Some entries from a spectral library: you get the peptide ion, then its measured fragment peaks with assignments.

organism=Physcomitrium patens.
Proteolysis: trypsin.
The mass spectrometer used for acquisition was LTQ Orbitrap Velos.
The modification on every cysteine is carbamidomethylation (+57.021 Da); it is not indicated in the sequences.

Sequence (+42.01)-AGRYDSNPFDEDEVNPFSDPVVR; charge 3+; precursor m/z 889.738
1751.704 <304> [b15]
1637.659 <250> [b14]
1538.599 <567> [b13]
1409.551 <320> [b12]
1373.668 <92> [y12]
1294.518 <121> [b11]
1249.622 <93>
1165.486 <465> [b10]
1129.601 <168> [y10]
1111.552 <84>
1108.694 <20>
1104.529 <87>
1050.452 <173> [b9]
1041.494 <101>
1030.528 <677> [y9]
1022.456 <40>
931.564 <38>
916.485 <999> [y8]
872.467 <38>
867.471 <56>
845.467 <71>
819.430 <127> [y7]
806.340 <921> [b7]
788.409 <80>
778.346 <26> [a7]
769.384 <41>
761.664 <19>
733.266 <53> [int. PFDEDE]
696.779 <17>
692.301 <30> [b6]
672.364 <98> [y6]
641.371 <85>
624.339 <25>
605.284 <35>
604.232 <117>
586.210 <10>
585.332 <14> [y5]
571.260 <14>
569.312 <11>
516.274 <12>
489.190 <16>
470.307 <302> [y4]
453.282 <11> [y4-17]
447.187 <18> [int. PFSD]
360.154 <24> [int. PFD]
245.076 <11> [int. DE]
175.118 <14> [y1]
Confidence: 0.99

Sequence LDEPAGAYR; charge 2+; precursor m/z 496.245
1028.558 <71>
990.526 <213>
959.529 <35>
878.399 <559> [y8]
875.496 <44>
763.368 <310> [y7]
745.359 <68> [y7-18]
673.289 <11>
647.401 <44>
647.390 <10>
634.330 <999> [y6]
559.305 <29>
550.297 <32>
546.346 <39>
537.277 <192> [y5]
523.786 <72>
494.609 <36>
492.324 <19>
489.270 <31>
488.936 <38>
472.947 <28>
472.613 <22>
470.279 <27>
470.035 <16>
466.239 <141> [y4]
459.275 <18>
450.601 <14>
433.261 <32>
409.218 <13> [y3]
381.559 <21>
377.577 <18>
358.160 <22> [b3]
338.182 <22> [y2]
317.669 <102> [y6(2+)]
245.077 <21> [int. DE]
229.119 <70> [b2]
201.123 <27> [a2]
175.119 <10> [y1]
Confidence: 0.99

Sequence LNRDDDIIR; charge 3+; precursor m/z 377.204
1027.477 <28>
1016.511 <999> [y8]
999.482 <186> [y8-17]
981.469 <52>
964.454 <11>
923.416 <14>
902.469 <77> [y7]
895.425 <36>
885.447 <13> [y7-17]
842.402 <80> [b7]
814.407 <45> [a7]
777.424 <13>
746.368 <106> [y6]
729.315 <383> [b6]
712.288 <85> [b6-17]
657.330 <17>
631.342 <44> [y5]
627.202 <14>
616.232 <266>
614.286 <44> [b5]
599.207 <39>
597.251 <25>
544.248 <11>
516.314 <96> [y4]
501.199 <67>
484.177 <20>
401.287 <125> [y3]
386.177 <16> [int. NRD]
288.203 <114> [y2]
271.173 <24> [y2-17]
175.119 <41> [y1]
Confidence: 0.99

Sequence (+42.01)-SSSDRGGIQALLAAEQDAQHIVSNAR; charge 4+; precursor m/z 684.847
1830.038 <285>
1806.937 <37> [y17]
1716.971 <68>
1622.810 <309> [y15]
1521.067 <31>
1509.733 <498> [y14]
1492.718 <39> [y14-17]
1438.693 <326> [y13]
1421.661 <30> [y13-17]
1367.666 <68> [y12]
1367.659 <187>
1349.640 <64> [y12-18]
1333.660 <20>
1238.618 <163> [y11]
1228.612 <47>
1220.608 <43> [y11-18]
1208.226 <38>
1138.231 <35>
1114.545 <547> [b11]
1110.561 <201> [y10]
1086.564 <70>
1063.517 <31>
1001.460 <999> [b10]
995.535 <123> [y9]
995.526 <22>
973.473 <86>
964.432 <40>
938.993 <17>
930.422 <342> [b9]
924.493 <107> [y8]
912.412 <18> [b9-18]
906.487 <16> [y8-18]
899.487 <23>
893.441 <63>
868.953 <18>
837.436 <16>
835.344 <26>
802.366 <172> [b8]
796.437 <213> [y7]
796.427 <10>
789.147 <15>
780.339 <19>
774.364 <23>
768.454 <13>
764.359 <17>
741.572 <11>
738.321 <11>
735.324 <11>
725.411 <14>
709.280 <11>
704.789 <24>
703.362 <27>
699.857 <10>
690.493 <17>
689.283 <50> [b7]
659.380 <95> [y6]
649.831 <17> [b13(2+)]
614.328 <14>
546.298 <96> [y5]
515.208 <10>
401.690 <21> [b8(2+)]
401.195 <10>
Confidence: 0.99

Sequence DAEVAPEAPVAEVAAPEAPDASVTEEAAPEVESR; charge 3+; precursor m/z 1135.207
4481.982 <706>
2918.362 <999> [y29]
1983.894 <777> [y19]
1983.886 <315>
1687.770 <408>
1686.760 <78> [y16]
1551.895 <214>
1550.891 <188>
1420.684 <869> [b15]
1403.656 <286> [y13]
1349.640 <232> [b14]
1316.619 <105> [y12]
1277.620 <92>
1268.551 <162>
1217.556 <628> [y11]
1197.520 <120>
1179.568 <111>
1116.504 <206> [y10]
1057.597 <128>
1050.512 <86> [b11]
987.458 <139> [y9]
971.412 <46>
935.473 <336>
900.377 <63>
864.438 <212>
858.426 <185> [y8]
793.392 <80>
787.394 <167> [y7]
783.346 <99> [b8]
716.352 <551> [y6]
709.383 <38>
694.331 <63>
638.349 <68>
611.277 <21>
591.233 <22>
581.268 <26>
570.267 <17>
567.306 <44> [int. PVAEVA]
565.295 <16> [int. PEAPVA]
510.216 <17> [int. PEAPD]
506.613 <11>
496.283 <35>
494.254 <56> [int. PEAPV]
490.257 <13> [y4]
486.217 <57> [b5]
468.241 <13>
452.220 <14>
415.179 <55> [b4]
413.163 <10> [int. EAPD]
397.205 <19> [int. EVAP]
387.154 <18>
369.173 <14> [int. APEA]
353.141 <14>
316.111 <57> [b3]
298.137 <54> [int. APE]
262.150 <17> [y2]
Confidence: 0.99

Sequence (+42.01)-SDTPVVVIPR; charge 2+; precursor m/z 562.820
779.511 <999> [y7]
682.460 <144> [y6]
583.391 <369> [y5]
484.322 <130> [y4]
425.164 <15> [b4-18]
395.265 <21> [int. PVVV]
390.258 <43> [y7(2+)]
385.254 <38> [y3]
349.263 <10>
346.123 <20> [b3]
328.113 <16> [b3-18]
318.128 <13> [a3]
300.117 <11>
296.195 <15> [int. PVV]
272.171 <27> [y2]
227.065 <34> [b2-18]
197.128 <17> [int. PV]
189.087 <13>
169.133 <20> [int. PV-28]
Confidence: 0.99